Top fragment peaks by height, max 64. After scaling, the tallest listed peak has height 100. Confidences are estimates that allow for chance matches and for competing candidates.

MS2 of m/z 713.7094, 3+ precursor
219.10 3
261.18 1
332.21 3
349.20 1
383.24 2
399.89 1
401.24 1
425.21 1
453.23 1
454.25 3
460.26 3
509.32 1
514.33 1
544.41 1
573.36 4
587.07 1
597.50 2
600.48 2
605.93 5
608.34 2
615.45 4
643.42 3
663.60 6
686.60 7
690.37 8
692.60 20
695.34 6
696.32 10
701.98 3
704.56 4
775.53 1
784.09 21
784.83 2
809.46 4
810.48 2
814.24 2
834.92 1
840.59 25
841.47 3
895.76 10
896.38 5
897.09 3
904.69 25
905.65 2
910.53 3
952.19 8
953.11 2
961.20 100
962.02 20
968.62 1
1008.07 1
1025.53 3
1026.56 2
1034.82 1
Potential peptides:
- AM[Oxidation]LQLLQDK[Carbamidomethyl]DTYSWLLK 0.55
- AM[Oxidation]LQLLQD[Carbamidomethyl]KDTYSWLLK 0.10
- AM[Oxidation]LQLLQDKD[Carbamidomethyl]TYSWLLK 0.05
Observed mass: 2138.106 Da
Labelled peaks (top candidate): 961.20 [y15++], 904.69 [y14++], 840.59 [y13++], 784.09 [y12++], 895.76 [y14-H2O++], 952.19 [y15-H2O++], 663.60 [y10++], 605.93 [y9++], 573.36 [b5], 809.46 [y6], 615.45 [b10++], 1025.53 [y8], 332.21 [b3], 219.10 [b2], 910.53 [y7], 460.26 [b4], 1026.56 [y8 iso1], 810.48 [y6 iso1]

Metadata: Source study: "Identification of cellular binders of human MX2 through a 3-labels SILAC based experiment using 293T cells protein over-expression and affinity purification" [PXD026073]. The sample under study is from Homo sapiens. Sample conditions: strain: 293T; material: cell lysate; extract: streptavidin affinity purification. Digestion enzyme: trypsin. Spectra were acquired on LTQ Orbitrap Velos. MS2 resolution: low (0.5 m/z tolerance).